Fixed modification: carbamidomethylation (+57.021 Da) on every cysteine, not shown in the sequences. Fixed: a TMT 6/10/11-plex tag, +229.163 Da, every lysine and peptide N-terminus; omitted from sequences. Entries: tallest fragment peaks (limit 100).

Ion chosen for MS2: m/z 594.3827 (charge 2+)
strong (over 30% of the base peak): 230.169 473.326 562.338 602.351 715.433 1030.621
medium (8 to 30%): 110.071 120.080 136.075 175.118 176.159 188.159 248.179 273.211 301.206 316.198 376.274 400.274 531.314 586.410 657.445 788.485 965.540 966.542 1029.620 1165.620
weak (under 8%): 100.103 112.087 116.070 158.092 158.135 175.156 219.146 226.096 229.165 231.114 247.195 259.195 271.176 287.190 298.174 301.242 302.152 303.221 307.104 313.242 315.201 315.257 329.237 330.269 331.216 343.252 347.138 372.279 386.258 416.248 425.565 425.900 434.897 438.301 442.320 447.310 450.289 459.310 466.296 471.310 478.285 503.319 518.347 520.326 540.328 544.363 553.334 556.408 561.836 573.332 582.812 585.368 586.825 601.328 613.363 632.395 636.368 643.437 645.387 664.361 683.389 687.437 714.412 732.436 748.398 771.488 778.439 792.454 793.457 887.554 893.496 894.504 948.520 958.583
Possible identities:
* AVMALPK (99%)
Modified residues: only the fixed ones | Mass error: -0.4 ppm | Explained intensity: 46% | Backbone bonds with an ion: 6 of 6 | From protein: Uncharacterized protein (NEMVEDRAFT_v1g240580, A7RTJ6) | Residues: 478-484 | Observed mass: 1186.751 Da
Fragment ions:
- intact tag, 230.169
- y2, 473.326
- b4, 602.351
- b5, 715.433
- b1, 301.206
- y1, 376.274
- b2, 400.274
- b3, 531.314
- a1, 273.211
- y5, 788.485
- y3, 586.410
- y4, 657.445
- y6, 887.554
- a2, 372.279
- a5, 687.437
- int. VMA, 302.152
- a3, 503.319

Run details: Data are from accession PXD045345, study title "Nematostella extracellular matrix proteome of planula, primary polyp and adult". This sample is of Nematostella vectensis origin. Recorded for this sample: material: decellularized mesoglea (extracellular matrix). Protease used: trypsin. Data acquired on Q Exactive.